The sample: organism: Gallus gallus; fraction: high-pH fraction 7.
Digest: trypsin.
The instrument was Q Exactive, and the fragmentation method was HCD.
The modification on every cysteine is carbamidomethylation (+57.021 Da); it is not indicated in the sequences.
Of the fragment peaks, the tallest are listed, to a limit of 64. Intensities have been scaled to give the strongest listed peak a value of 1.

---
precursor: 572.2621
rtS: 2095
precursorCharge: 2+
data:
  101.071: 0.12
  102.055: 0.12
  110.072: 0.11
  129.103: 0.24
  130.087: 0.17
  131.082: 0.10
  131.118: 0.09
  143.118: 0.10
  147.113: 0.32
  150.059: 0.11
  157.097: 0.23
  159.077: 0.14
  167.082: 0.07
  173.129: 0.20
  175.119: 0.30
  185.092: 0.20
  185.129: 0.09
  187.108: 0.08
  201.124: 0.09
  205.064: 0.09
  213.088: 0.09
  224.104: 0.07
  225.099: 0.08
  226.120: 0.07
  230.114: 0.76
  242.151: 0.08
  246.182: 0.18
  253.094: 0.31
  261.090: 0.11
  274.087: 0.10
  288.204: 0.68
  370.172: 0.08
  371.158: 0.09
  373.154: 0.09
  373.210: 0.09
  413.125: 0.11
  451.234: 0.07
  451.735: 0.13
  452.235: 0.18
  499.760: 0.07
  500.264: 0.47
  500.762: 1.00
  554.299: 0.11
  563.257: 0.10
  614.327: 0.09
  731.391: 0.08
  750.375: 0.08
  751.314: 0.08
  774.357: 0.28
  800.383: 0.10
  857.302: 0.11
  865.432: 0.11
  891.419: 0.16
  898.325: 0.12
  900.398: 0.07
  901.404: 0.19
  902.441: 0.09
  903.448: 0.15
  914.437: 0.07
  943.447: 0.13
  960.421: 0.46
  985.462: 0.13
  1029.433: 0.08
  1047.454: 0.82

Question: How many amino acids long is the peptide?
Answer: It contains 9 residues.

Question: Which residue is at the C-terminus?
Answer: Lysine, K.

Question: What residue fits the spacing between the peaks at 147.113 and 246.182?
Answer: Measured gap 99.069 versus residue mass 99.068: a match to valine (V).

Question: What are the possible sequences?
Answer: DHCLEQDVK (probable, 90%)

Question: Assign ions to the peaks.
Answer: 147.113: y1, 253.094: b2, 129.103: y1-H2O, 246.182: y2, 130.087: y1-NH3, 891.419: y7, 101.071: immonium Q, 102.055: immonium E, 413.125: b3, 110.072: immonium H, 563.257: precursor-H2O²⁺, 731.391: y6, 225.099: a2

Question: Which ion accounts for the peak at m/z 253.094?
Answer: You are looking at b2 at m/z 253.094, which corresponds to the first 2 residues (DH), charge 1+.

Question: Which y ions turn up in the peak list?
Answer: y1, y2, y6 and y7.